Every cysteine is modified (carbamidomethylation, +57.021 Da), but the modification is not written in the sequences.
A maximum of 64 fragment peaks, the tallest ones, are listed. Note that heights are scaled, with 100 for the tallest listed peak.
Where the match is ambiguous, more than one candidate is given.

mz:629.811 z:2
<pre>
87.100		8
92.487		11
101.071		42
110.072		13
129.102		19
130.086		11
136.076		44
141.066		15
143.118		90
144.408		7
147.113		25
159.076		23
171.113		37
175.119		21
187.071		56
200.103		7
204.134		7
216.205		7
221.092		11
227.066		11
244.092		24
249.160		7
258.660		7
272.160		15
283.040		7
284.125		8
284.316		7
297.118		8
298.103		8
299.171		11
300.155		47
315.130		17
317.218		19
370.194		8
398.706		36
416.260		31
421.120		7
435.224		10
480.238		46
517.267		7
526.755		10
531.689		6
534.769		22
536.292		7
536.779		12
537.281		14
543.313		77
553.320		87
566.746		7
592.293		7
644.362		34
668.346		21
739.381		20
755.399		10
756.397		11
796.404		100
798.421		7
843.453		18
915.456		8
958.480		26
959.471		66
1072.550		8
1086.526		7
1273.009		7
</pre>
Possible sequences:
* GEIYGADHGIAR	99%
PTMs: none; Monoisotopic mass: 1257.6102 Da; Intensity explained: 52%; Bond coverage: 8 of 11; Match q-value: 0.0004; Organism: Sparus aurata; Observed mass: 1257.607 Da; Residues whose order the peaks leave open: G1-E2, G9-A11
Identified fragments:
<pre>
87.100		8 [?]
92.487		11 [?]
101.071		42 [?]
110.072		13 [imm. H]
129.102		19 [?]
130.086		11 [?]
136.076		44 [imm. Y]
141.066		15 [?]
143.118		90 [?]
144.408		7 [?]
147.113		25 [?]
159.076		23 [a2]
171.113		37 [?]
175.119		21 [y1]
187.071		56 [b2]
200.103		7 [?]
204.134		7 [?]
216.205		7 [?]
221.092		11 [int(YG)]
227.066		11 [?]
244.092		24 [int(GAD)]
249.160		7 [?]
258.660		7 [?]
272.160		15 [a3]
283.040		7 [?]
284.125		8 [?]
284.316		7 [?]
297.118		8 [?]
298.103		8 [?]
299.171		11 [?]
300.155		47 [b3]
315.130		17 [?]
317.218		19 [?]
370.194		8 [y7++]
398.706		36 [y8++]
416.260		31 [y4]
421.120		7 [?]
435.224		10 [?]
480.238		46 [y9++]
517.267		7 [?]
526.755		10 [?]
531.689		6 [?]
534.769		22 [?]
536.292		7 [y5-NH3]
536.779		12 [y10++]
537.281		14 [y10++ iso1]
543.313		77 [?]
553.320		87 [y5]
566.746		7 [?]
592.293		7 [y11-H2O++]
644.362		34 [?]
668.346		21 [y6]
739.381		20 [y7]
755.399		10 [?]
756.397		11 [?]
796.404		100 [y8]
798.421		7 [?]
843.453		18 [?]
915.456		8 [?]
958.480		26 [?]
959.471		66 [y9]
1072.550		8 [y10]
1086.526		7 [?]
1273.009		7 [?]
</pre>
Likely also present: AVQDAQTPEGLK, charge 2, m/z 628.83; its peaks: y1 (147.113), b2 (171.113), b3 (299.171), y3 (317.218), y5 (543.313), y6 (644.362), y8 (843.453), y9 (958.480)

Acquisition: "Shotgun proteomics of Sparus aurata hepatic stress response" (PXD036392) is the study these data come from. Source organism: Sparus aurata. Sample details: material: liver; trial: hypoxia; time: 48 h. Proteins were proteolysed with trypsin. Tandem mass spectra were obtained on Q Exactive.